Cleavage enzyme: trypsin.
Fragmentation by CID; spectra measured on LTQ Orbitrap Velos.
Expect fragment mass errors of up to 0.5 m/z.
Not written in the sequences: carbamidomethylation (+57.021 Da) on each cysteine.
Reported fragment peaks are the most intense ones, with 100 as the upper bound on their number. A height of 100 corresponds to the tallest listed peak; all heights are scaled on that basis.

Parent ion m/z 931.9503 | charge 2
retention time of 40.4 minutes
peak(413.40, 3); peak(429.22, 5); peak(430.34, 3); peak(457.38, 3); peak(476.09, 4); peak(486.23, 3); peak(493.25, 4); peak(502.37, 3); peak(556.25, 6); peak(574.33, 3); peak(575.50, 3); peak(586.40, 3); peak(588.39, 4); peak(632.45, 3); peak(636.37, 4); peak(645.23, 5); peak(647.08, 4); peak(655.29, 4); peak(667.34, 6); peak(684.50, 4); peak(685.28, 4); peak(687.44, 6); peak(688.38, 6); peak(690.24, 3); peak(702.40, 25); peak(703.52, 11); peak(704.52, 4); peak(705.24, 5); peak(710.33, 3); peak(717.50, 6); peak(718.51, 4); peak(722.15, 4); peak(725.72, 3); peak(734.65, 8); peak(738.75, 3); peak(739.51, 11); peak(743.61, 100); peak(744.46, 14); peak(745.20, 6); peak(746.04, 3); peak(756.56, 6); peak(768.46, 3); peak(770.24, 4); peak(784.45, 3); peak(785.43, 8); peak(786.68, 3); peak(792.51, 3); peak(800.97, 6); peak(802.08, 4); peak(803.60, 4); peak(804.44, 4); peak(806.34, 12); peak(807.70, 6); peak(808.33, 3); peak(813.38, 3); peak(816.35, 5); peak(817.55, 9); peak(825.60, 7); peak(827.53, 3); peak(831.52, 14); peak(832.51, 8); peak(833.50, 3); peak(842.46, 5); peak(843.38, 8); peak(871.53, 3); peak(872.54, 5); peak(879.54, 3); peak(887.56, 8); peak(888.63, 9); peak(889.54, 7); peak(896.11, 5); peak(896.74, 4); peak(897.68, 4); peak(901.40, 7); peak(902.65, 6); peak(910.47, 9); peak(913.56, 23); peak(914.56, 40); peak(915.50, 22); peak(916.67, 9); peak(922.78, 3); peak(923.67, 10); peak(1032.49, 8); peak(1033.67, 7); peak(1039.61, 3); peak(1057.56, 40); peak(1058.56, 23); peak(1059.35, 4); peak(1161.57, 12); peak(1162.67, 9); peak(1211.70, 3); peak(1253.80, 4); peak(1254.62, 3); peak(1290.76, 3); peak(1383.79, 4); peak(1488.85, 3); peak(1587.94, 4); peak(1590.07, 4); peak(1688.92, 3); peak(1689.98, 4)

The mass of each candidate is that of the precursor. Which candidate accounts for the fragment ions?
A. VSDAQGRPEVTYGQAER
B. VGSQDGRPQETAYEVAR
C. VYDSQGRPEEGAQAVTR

VYDSQGRPEEGAQAVTR, labeled C. In terms of matched b and y ions, the counts are 7 for A, 3 for B and 14 for C.

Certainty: confident, 99%
Peak labels: y4-NH3+ 429.22, y5+ 574.33, y7+ 702.40, y7+ isotope 703.52, y14-H2O++ 734.65, y14++ 743.61, b7+ 806.34, y8-H2O+ 813.38, y8+ 831.52, y8+ isotope 832.51, b9+ 1032.49, b9+ isotope 1033.67, y10-H2O+ 1039.61, y10+ 1057.56, y10+ isotope 1058.56, b10+ 1161.57, b10+ isotope 1162.67, b16+ 1688.92, b16+ isotope 1689.98